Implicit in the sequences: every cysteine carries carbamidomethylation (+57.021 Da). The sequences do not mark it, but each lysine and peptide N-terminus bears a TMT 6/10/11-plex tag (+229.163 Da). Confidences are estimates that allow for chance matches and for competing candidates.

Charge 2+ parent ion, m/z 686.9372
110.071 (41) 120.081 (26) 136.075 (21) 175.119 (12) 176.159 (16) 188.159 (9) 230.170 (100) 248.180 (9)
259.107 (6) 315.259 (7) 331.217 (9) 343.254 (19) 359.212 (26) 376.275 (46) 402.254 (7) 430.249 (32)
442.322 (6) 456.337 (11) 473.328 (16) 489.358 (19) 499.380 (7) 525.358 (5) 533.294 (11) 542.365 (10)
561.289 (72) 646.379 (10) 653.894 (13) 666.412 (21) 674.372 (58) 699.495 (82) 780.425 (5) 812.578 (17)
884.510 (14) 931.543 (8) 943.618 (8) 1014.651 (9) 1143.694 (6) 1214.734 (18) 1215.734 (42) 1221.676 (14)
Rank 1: EAMLPLLK - 99%
Mods: only the fixed ones; Monoisotopic mass: 1371.8565 Da; Precursor mass error: +2.4 ppm; Intensity explained: 60%; Cleavages seen: 6 of 7; Protein: Active breakpoint cluster region-related protein (NEMVEDRAFT_v1g239294, A7RM51); Residues: 409-416; Organism: Nematostella vectensis; Precursor neutral mass: 1371.860 Da
Peak labels:
230.170  whole tag
331.217  a1
359.212  b1
376.275  y1
402.254  a2
430.249  b2
489.358  y2
533.294  a3
561.289  b3
646.379  a4
674.372  b4
699.495  y4
812.578  y5
884.510  b6
943.618  y6
1014.651  y7

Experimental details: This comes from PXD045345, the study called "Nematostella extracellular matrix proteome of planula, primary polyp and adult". Organism: Nematostella vectensis. The sample: material: decellularized mesoglea (extracellular matrix). Enzyme: trypsin. Data were collected on Q Exactive.